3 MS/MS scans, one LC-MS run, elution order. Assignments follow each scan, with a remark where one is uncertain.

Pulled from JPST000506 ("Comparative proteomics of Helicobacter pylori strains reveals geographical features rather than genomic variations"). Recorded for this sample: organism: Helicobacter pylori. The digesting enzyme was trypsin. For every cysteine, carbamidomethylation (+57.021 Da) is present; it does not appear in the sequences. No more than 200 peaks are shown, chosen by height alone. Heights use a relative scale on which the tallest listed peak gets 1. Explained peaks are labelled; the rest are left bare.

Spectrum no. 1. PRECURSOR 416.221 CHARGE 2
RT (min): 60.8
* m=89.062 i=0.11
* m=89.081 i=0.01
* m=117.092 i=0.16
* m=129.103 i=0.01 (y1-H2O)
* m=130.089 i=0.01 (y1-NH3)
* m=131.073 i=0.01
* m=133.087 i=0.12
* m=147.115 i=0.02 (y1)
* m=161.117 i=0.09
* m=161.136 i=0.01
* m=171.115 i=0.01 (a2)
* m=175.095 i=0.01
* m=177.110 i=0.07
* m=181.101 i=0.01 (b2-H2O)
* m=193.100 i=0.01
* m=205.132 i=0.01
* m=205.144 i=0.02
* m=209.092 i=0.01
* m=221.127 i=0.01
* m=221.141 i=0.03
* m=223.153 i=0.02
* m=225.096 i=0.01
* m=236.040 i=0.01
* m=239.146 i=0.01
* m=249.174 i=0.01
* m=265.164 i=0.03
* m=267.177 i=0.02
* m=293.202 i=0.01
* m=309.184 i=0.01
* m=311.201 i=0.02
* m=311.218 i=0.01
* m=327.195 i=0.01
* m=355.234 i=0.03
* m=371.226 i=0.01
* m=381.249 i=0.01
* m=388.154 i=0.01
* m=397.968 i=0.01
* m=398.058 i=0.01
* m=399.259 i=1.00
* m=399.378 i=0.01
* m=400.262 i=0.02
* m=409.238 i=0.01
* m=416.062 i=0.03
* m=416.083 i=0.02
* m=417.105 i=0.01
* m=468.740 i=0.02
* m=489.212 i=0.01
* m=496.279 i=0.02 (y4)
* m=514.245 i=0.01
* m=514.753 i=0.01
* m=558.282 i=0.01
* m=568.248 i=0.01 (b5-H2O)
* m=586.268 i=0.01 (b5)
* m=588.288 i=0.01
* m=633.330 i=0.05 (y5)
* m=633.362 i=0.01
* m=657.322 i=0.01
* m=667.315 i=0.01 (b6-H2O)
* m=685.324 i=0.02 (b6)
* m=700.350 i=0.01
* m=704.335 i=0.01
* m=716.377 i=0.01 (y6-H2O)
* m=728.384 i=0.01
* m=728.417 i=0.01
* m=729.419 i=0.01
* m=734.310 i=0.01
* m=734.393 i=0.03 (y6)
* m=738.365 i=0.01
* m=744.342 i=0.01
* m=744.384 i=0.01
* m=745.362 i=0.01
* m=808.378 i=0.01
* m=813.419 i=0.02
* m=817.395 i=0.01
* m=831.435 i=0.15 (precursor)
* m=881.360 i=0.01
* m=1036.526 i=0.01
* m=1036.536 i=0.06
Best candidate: PTHSYVK (confidence 0.70)

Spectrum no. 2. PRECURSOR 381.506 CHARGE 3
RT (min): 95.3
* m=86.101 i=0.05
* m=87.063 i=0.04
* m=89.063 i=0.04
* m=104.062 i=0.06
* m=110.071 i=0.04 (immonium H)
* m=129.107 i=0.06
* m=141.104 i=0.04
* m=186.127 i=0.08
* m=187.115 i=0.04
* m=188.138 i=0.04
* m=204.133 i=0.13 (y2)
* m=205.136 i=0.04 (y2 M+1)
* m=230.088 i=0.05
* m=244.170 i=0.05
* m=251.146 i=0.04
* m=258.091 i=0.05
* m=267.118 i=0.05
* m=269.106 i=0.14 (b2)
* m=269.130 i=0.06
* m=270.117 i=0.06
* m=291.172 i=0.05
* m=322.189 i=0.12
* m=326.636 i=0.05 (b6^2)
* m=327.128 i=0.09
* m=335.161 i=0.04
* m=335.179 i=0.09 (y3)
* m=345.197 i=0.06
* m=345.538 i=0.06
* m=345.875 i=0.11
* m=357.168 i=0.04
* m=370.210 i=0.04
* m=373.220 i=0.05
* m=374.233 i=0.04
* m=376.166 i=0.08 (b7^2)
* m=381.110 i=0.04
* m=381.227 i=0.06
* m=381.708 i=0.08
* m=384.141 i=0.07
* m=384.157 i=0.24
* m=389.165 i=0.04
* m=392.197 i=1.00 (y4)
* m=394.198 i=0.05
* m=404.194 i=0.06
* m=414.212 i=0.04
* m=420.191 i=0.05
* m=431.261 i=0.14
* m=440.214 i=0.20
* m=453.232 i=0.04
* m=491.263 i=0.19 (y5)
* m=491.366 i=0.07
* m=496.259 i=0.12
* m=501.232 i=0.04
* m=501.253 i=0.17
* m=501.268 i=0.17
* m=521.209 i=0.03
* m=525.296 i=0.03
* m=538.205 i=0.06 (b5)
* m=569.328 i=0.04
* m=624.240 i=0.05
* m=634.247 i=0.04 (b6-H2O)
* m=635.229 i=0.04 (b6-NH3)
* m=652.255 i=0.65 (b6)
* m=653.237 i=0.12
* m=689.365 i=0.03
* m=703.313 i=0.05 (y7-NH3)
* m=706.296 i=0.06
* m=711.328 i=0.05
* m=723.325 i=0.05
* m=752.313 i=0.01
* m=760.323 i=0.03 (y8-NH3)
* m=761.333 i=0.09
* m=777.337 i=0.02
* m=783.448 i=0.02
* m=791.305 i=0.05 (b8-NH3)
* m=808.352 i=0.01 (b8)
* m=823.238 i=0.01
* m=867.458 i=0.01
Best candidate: MHPGN(deam)NVGMGK (confidence 0.60); alternatively MHPGNN(deam)VGMGK (confidence 0.35)
Positional isomers that this scan does not fully resolve.
Source protein: Large ribosomal subunit protein bL27 (rpmA, P56050); Location: 45-55

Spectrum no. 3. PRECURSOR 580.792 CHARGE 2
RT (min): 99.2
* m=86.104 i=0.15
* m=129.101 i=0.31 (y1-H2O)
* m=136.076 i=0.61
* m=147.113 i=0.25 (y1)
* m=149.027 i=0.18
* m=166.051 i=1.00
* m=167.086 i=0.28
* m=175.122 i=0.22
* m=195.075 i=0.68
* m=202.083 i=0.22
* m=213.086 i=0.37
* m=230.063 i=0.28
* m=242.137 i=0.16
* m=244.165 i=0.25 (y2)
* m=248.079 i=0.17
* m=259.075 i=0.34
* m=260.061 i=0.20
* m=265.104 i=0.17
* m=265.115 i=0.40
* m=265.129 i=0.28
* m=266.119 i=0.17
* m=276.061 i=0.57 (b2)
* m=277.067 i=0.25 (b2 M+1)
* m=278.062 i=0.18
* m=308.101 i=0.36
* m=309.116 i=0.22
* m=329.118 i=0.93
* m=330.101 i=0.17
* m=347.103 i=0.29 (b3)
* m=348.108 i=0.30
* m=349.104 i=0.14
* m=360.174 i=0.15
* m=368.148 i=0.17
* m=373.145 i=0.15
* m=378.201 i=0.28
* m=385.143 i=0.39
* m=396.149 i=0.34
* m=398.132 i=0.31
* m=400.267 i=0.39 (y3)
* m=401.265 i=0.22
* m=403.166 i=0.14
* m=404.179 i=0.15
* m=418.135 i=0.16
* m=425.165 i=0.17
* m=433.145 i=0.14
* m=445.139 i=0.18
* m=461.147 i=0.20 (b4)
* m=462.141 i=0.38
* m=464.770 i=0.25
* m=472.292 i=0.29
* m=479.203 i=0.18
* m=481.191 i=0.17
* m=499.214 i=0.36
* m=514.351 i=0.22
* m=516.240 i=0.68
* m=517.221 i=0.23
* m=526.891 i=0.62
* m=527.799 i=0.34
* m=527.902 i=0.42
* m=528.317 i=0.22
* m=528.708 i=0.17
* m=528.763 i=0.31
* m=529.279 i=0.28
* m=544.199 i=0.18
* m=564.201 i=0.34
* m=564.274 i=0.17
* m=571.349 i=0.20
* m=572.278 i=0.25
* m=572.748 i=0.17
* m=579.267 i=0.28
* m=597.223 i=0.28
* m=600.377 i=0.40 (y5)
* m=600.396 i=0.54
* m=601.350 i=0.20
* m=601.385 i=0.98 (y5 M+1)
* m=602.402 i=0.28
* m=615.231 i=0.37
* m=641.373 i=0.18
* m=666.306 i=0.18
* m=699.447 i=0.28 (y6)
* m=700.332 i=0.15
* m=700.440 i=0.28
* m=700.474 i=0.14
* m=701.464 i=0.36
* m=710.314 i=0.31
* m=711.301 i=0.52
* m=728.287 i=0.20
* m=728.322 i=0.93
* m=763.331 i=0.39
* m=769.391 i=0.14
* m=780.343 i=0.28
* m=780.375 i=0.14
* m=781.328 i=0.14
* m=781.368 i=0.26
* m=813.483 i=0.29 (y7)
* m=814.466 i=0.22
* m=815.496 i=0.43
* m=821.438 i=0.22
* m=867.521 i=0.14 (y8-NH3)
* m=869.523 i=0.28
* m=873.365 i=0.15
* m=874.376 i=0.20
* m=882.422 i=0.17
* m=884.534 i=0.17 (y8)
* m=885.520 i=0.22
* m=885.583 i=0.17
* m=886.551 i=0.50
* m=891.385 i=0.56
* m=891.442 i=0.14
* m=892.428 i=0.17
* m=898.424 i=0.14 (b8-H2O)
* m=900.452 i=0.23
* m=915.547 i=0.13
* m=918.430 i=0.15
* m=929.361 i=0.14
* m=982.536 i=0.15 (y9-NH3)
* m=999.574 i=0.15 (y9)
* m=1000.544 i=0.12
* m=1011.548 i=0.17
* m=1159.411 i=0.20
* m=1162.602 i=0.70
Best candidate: CDANVSIRPK isolated at M+1 (confidence 0.45); alternatively CDAN(deam)VSIRPK (confidence 0.10)
The 1 Da shift has two readings: isotope or deamidation.